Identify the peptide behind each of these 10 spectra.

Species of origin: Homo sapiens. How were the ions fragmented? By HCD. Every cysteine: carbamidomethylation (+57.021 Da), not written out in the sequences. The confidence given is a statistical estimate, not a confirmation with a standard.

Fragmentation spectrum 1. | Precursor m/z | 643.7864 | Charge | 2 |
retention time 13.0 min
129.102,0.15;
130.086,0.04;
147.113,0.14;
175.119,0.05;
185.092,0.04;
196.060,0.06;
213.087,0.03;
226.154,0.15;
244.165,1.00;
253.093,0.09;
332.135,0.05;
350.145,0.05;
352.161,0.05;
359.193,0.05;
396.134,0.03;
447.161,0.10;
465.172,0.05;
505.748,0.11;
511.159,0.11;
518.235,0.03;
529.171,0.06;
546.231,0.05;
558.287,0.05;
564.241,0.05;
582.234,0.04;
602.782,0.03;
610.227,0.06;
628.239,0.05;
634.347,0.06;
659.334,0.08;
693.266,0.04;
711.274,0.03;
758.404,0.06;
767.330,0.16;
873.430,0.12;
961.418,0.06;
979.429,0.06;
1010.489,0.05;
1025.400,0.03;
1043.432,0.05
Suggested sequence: EM(+15.99)HDVTAQDPK (almost certain, 99%)
Share of listed intensity explained: 75%
Peak identities: 147.113: y1, 244.165: y2, 359.193: y3, 558.287: y5, 659.334: y6, 758.404: y7, 873.430: y8, 1010.489: y9, 505.748: y9^2+, 529.171: b4, 628.239: b5, 129.102: y1-H2O, 130.086: y1-NH3, 226.154: y2-H2O, 213.087: b2-CH4SO, 350.145: b3-CH4SO, 396.134: b3-H2O, 465.172: b4-CH4SO, 511.159: b4-H2O, 564.241: b5-CH4SO, 610.227: b5-H2O, 711.274: b6-H2O, 1025.400: b9-H2O, 253.093: int. HD, 352.161: int. HDV

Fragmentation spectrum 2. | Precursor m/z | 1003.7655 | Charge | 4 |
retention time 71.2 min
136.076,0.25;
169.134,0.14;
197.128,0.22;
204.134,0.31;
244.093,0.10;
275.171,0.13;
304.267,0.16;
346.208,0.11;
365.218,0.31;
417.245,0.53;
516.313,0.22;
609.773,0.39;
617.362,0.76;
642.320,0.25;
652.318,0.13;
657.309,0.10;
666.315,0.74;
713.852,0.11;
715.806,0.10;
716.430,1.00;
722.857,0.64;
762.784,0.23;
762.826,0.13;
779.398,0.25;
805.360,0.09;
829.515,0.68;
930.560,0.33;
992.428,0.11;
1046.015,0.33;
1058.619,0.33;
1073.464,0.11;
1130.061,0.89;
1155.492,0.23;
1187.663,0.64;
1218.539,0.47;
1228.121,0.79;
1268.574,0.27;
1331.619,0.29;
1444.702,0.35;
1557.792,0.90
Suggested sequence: GLRAEDGFEDQILIPVPAPAGGDDDYIEQTLVTVAAAGK (highly likely, 90%)
Share of listed intensity explained: 89%
Peak identities: 204.134: y2, 275.171: y3, 346.208: y4, 417.245: y5, 516.313: y6, 617.362: y7, 716.430: y8, 829.515: y9, 930.560: y10, 1058.619: y11, 1187.663: y12, 1046.015: y21^2+, 1130.061: y23^2+, 1228.121: y25^2+, 642.320: b6, 1218.539: b11, 609.773: b11^2+, 1331.619: b12, 666.315: b12^2+, 1444.702: b13, 722.857: b13^2+, 1557.792: b14, 779.398: b14^2+, 657.309: b12-H2O^2+, 713.852: b13-H2O^2+, 169.134: int. PV-CO, 197.128: int. PV, 244.093: int. DQ, 365.218: int. PVPA, 136.076: Imm-Y

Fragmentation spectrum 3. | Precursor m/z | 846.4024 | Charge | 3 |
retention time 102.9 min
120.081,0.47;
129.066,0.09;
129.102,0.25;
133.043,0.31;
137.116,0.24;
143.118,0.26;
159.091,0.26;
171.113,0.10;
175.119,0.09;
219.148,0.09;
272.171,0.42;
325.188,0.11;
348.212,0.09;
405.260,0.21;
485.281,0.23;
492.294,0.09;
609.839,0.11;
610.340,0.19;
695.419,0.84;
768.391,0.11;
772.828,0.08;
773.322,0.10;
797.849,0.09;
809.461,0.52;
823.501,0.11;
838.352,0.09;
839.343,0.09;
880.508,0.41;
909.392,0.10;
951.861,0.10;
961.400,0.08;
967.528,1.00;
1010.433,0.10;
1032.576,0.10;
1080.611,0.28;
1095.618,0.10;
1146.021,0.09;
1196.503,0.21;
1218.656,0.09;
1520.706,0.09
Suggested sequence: KVFCNMETGETCISANPLNVPR (almost certain, 99%)
Share of listed intensity explained: 57%
Peak identities: 175.119: y1, 272.171: y2, 485.281: y4, 695.419: y6, 348.212: y6^2+, 809.461: y7, 967.528: y9, 1080.611: y10, 909.392: b7, 1010.433: b8, 1196.503: b10, 325.188: int. NPL, 120.081: Imm-F, 133.043: Imm-C(cam)

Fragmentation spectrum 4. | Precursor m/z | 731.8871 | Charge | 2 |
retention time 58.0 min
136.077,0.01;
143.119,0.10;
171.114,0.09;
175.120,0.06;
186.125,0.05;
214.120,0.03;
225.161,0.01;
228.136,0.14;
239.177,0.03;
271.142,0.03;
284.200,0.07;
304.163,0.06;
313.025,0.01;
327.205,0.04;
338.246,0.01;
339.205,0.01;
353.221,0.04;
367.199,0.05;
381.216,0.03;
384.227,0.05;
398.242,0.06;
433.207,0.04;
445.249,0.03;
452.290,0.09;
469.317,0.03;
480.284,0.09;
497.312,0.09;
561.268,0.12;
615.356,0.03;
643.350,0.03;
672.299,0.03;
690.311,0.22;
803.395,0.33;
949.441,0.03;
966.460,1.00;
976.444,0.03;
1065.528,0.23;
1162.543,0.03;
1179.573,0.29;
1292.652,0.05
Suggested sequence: GLLNVYLEQEER (almost certain, 99%)
Share of listed intensity explained: 89%
Peak identities: 175.120: y1, 304.163: y2, 433.207: y3, 561.268: y4, 690.311: y5, 803.395: y6, 966.460: y7, 1065.528: y8, 1179.573: y9, 1292.652: y10, 171.114: b2, 284.200: b3, 398.242: b4, 497.312: b5, 672.299: y5-H2O, 949.441: y7-NH3, 1162.543: y9-NH3, 381.216: b4-NH3, 480.284: b5-NH3, 643.350: b6-NH3, 143.119: a2, 469.317: a5, 186.125: int. NV-CO, 214.120: int. NV, 228.136: int. LN, 327.205: int. LNV, 136.077: Imm-Y

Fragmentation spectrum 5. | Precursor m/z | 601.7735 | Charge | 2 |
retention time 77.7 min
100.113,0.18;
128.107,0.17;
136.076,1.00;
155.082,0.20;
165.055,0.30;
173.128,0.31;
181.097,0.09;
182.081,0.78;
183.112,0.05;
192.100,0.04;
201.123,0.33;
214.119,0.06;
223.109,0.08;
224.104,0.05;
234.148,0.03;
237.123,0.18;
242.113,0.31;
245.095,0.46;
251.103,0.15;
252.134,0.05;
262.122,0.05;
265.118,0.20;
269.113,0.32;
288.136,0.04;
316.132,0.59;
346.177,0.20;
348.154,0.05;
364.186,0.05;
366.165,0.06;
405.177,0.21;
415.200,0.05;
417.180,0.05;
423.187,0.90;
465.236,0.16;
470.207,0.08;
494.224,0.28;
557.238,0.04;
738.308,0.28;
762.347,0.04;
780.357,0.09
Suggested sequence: VTYTPM(+15.99)APGSY (almost certain, 99%)
Share of listed intensity explained: 87%
Peak identities: 182.081: y1, 269.113: y2, 423.187: y4, 494.224: y5, 738.308: y7, 201.123: b2, 364.186: b3, 465.236: b4, 780.357: b7, 251.103: y2-H2O, 405.177: y4-H2O, 183.112: b2-H2O, 346.177: b3-H2O, 762.347: b7-H2O, 173.128: a2, 155.082: int. PG, 224.104: int. PGS-H2O, 237.123: int. TY-CO, 242.113: int. PGS, 245.095: int. PM(+15.99), 265.118: int. TY, 316.132: int. PM(+15.99)A, 348.154: int. TYT-H2O, 366.165: int. TYT, 417.180: int. TPM(+15.99)A, 470.207: int. PM(+15.99)APG, 557.238: int. PM(+15.99)APGS, 136.076: Imm-Y

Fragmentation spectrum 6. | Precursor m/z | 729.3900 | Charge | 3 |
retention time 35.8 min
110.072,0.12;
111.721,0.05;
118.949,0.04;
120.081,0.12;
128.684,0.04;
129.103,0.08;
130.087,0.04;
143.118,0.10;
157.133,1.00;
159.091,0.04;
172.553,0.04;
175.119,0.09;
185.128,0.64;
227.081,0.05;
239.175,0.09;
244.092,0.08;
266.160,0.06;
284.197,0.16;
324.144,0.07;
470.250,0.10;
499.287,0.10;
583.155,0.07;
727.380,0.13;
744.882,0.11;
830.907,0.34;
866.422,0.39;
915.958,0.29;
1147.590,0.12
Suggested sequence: (+43.01)-KAIVAGDQNVEYKGTVWHK (highly likely, 90%)
Share of listed intensity explained: 45%
Peak identities: 470.250: y3, 727.380: y6, 1147.590: y9, 744.882: y12^2+, 830.907: y14^2+, 866.422: y15^2+, 915.958: y16^2+, 129.103: y1-H2O, 130.087: y1-NH3, 266.160: y2-H2O, 244.092: int. AGD, 284.197: int. AIV, 110.072: Imm-H, 159.091: Imm-W

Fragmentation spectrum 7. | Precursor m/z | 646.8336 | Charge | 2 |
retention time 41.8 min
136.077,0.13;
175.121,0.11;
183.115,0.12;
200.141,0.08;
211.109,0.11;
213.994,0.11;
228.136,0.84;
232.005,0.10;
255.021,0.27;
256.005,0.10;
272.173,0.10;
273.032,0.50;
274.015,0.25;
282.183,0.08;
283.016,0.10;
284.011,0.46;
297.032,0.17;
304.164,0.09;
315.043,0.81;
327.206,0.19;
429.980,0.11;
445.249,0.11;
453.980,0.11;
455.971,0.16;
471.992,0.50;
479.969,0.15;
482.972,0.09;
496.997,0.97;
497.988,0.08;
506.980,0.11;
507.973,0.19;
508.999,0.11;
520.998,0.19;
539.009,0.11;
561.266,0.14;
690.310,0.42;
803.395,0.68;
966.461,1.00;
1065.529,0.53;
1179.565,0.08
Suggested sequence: LNVYLEQEER (almost certain, 99%)
Share of listed intensity explained: 42%
Peak identities: 175.121: y1, 304.164: y2, 561.266: y4, 690.310: y5, 803.395: y6, 966.461: y7, 1065.529: y8, 1179.565: y9, 228.136: b2, 327.206: b3, 211.109: b2-NH3, 200.141: a2, 136.077: Imm-Y

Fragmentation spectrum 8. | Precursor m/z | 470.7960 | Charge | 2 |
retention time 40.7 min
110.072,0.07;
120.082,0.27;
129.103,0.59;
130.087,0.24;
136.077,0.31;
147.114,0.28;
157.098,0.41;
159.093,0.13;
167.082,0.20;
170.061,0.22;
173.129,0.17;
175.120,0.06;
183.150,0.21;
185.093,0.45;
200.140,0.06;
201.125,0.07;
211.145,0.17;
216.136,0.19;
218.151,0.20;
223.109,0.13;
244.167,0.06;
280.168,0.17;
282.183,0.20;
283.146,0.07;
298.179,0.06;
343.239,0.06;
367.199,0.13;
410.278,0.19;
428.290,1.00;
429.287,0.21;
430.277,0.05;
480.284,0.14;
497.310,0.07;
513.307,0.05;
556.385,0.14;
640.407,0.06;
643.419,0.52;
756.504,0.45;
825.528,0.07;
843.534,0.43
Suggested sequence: PSISKPLAK (almost certain, 99%)
Share of listed intensity explained: 76%
Peak identities: 147.114: y1, 218.151: y2, 428.290: y4, 556.385: y5, 643.419: y6, 756.504: y7, 843.534: y8, 185.093: b2, 298.179: b3, 513.307: b5, 129.103: y1-H2O, 130.087: y1-NH3, 200.140: y2-H2O, 201.125: y2-NH3, 410.278: y4-H2O, 825.528: y8-H2O, 167.082: b2-H2O, 280.168: b3-H2O, 367.199: b4-H2O, 157.098: a2, 183.150: int. PL-CO, 211.145: int. PL, 216.136: int. SK, 282.183: int. PLA

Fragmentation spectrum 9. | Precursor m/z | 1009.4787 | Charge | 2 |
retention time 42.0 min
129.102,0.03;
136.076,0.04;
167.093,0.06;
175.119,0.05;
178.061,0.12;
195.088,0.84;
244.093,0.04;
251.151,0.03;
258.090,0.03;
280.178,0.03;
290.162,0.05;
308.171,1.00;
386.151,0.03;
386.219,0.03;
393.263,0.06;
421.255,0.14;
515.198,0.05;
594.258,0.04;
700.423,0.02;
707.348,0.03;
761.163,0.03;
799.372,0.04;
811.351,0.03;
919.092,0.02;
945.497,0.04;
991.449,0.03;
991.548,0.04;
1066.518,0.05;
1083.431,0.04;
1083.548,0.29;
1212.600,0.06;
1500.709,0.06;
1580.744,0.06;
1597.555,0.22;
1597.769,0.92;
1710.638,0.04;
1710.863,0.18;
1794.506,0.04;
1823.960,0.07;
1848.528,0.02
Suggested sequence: GHILPCQEPAQNTFYSR (highly likely, 90%)
Share of listed intensity explained: 47%
Peak identities: 175.119: y1, 195.088: b2, 308.171: b3, 421.255: b4, 290.162: b3-H2O, 167.093: a2, 280.178: a3, 393.263: a4, 251.151: int. HI, 258.090: int. PC, 386.151: int. PCQ, 136.076: Imm-Y

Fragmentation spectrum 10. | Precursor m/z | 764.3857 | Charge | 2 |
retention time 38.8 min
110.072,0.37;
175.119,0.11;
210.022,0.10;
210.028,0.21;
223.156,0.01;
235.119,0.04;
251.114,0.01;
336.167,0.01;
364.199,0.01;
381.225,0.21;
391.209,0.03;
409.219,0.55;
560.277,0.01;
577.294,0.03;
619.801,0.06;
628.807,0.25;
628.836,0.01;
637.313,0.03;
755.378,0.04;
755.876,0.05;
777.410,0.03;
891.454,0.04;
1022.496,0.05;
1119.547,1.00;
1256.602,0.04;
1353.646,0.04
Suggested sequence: TGIHPMNSISSLDR (almost certain, 99%)
Share of listed intensity explained: 87%
Peak identities: 175.119: y1, 577.294: y5, 777.410: y7, 891.454: y8, 1022.496: y9, 1119.547: y10, 560.277: y10^2+, 1256.602: y11, 628.807: y11^2+, 409.219: b4, 637.313: b6, 1353.646: b13, 391.209: b4-H2O, 381.225: a4, 755.378: prec-H2O^2+, 755.876: prec-NH3^2+, 235.119: int. HP, 110.072: Imm-H